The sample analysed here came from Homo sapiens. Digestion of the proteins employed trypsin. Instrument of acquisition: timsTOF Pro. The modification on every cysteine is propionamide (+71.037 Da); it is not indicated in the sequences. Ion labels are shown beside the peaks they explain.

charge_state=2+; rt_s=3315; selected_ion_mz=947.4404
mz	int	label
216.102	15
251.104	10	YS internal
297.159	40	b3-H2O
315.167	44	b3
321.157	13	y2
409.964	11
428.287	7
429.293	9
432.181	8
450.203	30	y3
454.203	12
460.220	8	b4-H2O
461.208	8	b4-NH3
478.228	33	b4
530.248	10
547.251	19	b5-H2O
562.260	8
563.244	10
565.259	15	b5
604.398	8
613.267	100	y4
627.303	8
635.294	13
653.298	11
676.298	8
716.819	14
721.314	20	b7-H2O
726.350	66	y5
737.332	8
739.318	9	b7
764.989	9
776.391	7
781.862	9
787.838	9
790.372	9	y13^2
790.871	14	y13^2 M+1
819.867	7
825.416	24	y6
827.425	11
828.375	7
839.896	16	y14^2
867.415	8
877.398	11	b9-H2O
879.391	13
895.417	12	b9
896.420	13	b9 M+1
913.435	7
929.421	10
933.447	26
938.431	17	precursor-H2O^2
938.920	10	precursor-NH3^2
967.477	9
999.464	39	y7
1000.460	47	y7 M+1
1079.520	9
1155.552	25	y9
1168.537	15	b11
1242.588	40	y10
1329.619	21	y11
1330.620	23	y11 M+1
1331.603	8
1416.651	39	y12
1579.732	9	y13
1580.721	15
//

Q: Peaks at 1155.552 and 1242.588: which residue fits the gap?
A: The gap is 87.036, which matches serine (S), residue mass 87.032.

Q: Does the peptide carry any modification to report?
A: No modifications to list.

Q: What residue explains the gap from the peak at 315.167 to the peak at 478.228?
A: The gap amounts to 163.061; the matching residue is tyrosine (Y) at residue mass 163.063.

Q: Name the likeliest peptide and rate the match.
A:
1. NTVYSSSGVCVLYECK (confidence 99%)

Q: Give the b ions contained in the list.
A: b3, b4, b5, b7, b9 and b11.

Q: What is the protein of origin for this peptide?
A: Protein kinase C-binding protein NELL2 (NELL2, Q99435), residues 347 to 362.

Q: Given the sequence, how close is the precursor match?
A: Calculated m/z 947.4397 implies an error of +0.7 ppm.